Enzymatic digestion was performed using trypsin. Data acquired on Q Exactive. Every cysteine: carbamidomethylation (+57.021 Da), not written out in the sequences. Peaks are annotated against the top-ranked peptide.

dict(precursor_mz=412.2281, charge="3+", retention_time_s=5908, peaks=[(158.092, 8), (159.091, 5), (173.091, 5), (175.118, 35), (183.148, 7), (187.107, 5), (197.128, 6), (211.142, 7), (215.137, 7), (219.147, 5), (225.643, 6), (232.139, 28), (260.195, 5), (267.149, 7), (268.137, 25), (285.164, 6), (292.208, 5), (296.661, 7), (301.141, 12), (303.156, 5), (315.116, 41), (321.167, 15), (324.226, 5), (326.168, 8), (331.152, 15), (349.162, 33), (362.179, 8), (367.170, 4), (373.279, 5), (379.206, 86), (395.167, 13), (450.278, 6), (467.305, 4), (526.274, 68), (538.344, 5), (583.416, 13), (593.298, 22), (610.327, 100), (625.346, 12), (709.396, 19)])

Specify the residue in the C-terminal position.
Arginine, R.

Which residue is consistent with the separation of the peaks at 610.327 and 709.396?
Spacing 99.069 -> valine (V), residue mass 99.068.

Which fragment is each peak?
[(610.33, "b5"), (379.21, "y3"), (526.27, "y4"), (175.12, "y1"), (232.14, "y2"), (268.14, "b2-NH3"), (593.30, "b5-NH3"), (709.40, "b6"), (625.35, "y5"), (158.09, "y1-NH3"), (326.17, "internal PID"), (362.18, "y3-NH3"), (183.15, "internal PI-CO"), (296.66, "b5-H2O++"), (211.14, "internal PI"), (285.16, "b2")]

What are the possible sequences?
QRPIDVFFGR (confidence 99%)

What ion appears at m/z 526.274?
The ion y4 accounts for m/z 526.274: the last 4 residues (FFGR), charge 1+.

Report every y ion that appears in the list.
y1, y2, y3, y4 and y5.

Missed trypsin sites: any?
None.

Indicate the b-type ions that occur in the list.
b2, b5 and b6.